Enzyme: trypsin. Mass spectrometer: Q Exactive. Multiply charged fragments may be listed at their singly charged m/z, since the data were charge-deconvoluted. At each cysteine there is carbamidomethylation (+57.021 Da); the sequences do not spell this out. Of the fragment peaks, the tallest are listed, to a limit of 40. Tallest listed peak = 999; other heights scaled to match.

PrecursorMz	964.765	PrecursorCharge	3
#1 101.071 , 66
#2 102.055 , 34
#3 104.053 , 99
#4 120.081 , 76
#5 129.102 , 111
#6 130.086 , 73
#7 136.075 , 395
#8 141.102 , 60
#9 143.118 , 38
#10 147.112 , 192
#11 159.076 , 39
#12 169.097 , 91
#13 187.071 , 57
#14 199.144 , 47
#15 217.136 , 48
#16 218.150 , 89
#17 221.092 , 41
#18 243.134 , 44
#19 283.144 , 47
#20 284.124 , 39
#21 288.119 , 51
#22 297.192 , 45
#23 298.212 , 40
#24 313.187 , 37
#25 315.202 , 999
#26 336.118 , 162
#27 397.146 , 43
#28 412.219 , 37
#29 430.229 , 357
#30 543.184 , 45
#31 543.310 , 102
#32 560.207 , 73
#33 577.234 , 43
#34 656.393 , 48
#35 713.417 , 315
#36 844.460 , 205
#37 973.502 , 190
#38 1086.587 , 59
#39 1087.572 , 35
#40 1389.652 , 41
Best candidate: GGQGNYGYNAATGEYGDMLEMGILDPAK (highly likely, 90%)
Mods: none | Elemental formula: C124H186N32O44S2 | Calculated monoisotopic mass: 2891.2742 Da | Intensity explained: 90% | Bond coverage: 11 of 27 | Neutral mass: 2891.273 Da
Assignments: y3 315.202 | imm(Y) 136.075 | y4 430.229 | y7 713.417 | y8 844.460 | y1 147.112 | y9 973.502 | YGD internal 336.118 | y1-H2O 129.102 | y5 543.310 | imm(M) 104.053 | PA internal 169.097 | y2 218.150 | b6-NH3 560.207 | y1-NH3 130.086 | imm(Q) 101.071 | PA-CO internal 141.102 | y10 1086.587 | GE internal 187.071 | TGE internal 288.119 | y6 656.393 | y3-H2O 297.192 | LE internal 243.134 | b5-NH3 397.146 | b6 577.234 | YG internal 221.092 | TG internal 159.076 | DPA internal 284.124 | y4-H2O 412.219 | imm(E) 102.055